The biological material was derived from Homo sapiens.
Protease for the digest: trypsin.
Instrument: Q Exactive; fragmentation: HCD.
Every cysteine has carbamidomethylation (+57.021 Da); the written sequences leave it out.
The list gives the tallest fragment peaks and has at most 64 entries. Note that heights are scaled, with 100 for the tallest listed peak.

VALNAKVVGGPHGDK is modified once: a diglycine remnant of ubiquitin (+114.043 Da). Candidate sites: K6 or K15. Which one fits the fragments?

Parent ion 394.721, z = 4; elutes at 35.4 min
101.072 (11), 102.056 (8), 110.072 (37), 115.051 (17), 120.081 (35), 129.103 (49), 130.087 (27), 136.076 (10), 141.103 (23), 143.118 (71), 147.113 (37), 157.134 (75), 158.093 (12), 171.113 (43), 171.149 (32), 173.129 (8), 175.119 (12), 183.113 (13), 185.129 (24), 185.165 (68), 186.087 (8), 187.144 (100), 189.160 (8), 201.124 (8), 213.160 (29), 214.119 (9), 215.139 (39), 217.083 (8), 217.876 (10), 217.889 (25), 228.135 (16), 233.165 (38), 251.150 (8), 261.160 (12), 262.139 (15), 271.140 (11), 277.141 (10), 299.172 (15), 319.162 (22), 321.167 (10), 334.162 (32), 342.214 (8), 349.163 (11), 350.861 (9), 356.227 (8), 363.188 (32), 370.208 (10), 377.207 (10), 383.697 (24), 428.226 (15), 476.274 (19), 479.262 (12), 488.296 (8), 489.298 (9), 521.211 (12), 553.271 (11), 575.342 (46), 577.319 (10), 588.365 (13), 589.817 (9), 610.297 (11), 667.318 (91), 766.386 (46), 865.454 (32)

Assigned site K6: VALNAK(gg)VVGGPHGDK. Ion(s) y1 at 147.113, y8 at 766.386 and y9 at 865.454: match for K6, no match for K15.

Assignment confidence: 99%
Assigned peaks: 147.113: y1, 262.139: y2, 319.162: y3, 553.271: y5, 277.141: y5++, 610.297: y6, 667.318: y7, 334.162: y7++, 766.386: y8, 383.697: y8++, 865.454: y9, 589.817: y11++, 171.113: b2, 129.103: y1-H2O, 130.087: y1-NH3, 143.118: a2, 214.119: internal VGG, 299.172: internal ALN, 349.163: internal GGPH, 370.208: internal ALNA, 428.226: internal NAK(gg), 110.072: Imm-H